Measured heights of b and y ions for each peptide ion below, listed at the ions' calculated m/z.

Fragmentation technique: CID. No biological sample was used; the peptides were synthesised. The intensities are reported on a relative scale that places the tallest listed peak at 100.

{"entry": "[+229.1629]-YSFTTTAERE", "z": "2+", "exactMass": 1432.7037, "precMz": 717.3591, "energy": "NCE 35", "mzs": [304.162,393.234,433.204,480.266,504.241,605.289,627.334,643.833,706.337,728.382,807.384,829.429,930.477,954.453,1001.514,1041.485,1130.557], "intensities": [25,28,2,21,5,10,25,100,10,20,23,18,23,17,22,62,51], "annotation": ["y_2","b_1","y_3","b_2","y_4","y_5","b_3","b_9^2+","y_6","b_4","y_7","b_5","b_6","y_8","b_7","y_9","b_8"]}

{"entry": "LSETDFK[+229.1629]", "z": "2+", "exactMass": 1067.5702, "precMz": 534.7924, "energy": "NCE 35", "mzs": [201.123,330.166,370.213,376.276,431.214,434.734,478.250,523.344,546.241,638.371,693.309,739.419,868.461,955.493], "intensities": [10,10,4,100,25,84,21,89,30,45,25,42,13,2], "annotation": ["b_2","b_3","y_4^2+","y_1","b_4","y_5^2+","y_6^2+","y_2","b_5","y_3","b_6","y_4","y_5","y_6"]}

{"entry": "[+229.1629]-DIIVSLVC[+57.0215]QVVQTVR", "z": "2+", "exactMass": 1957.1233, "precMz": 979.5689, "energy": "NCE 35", "mzs": [345.197,375.235,458.281,495.263,503.294,544.798,571.365,601.340,602.362,644.856,670.434,694.390,701.430,750.932,757.466,807.474,829.489,870.550,969.618,989.520,1088.588,1129.649,1201.672,1257.707,1288.704,1356.776,1387.773,1455.844,1500.857,1583.903,1613.941,1784.019], "intensities": [63,9,71,14,11,20,80,6,20,6,80,6,63,14,49,31,20,37,46,34,63,17,37,23,100,17,71,14,34,14,14,9], "annotation": ["b_1","y_3","b_2","y_8^2+","y_4","y_9^2+","b_3","y_10^2+","y_5","y_11^2+","b_4","y_12^2+","y_6","y_13^2+","b_5","y_14^2+","y_7","b_6","b_7","y_8","y_9","b_8","y_10","b_9","y_11","b_10","y_12","b_11","y_13","b_12","y_14","b_14"]}

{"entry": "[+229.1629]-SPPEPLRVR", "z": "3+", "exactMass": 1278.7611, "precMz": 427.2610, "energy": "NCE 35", "mzs": [175.119,272.190,274.187,317.202,320.716,385.238,414.255,433.764,482.290,503.798,543.373,553.332,640.425], "intensities": [4,1,2,9,100,1,4,1,10,10,1,6,32], "annotation": ["y_1","y_4^2+","y_2","b_1","y_5^2+","y_6^2+","b_2","y_7^2+","y_8^2+","b_7^2+","y_4","b_8^2+","y_5"]}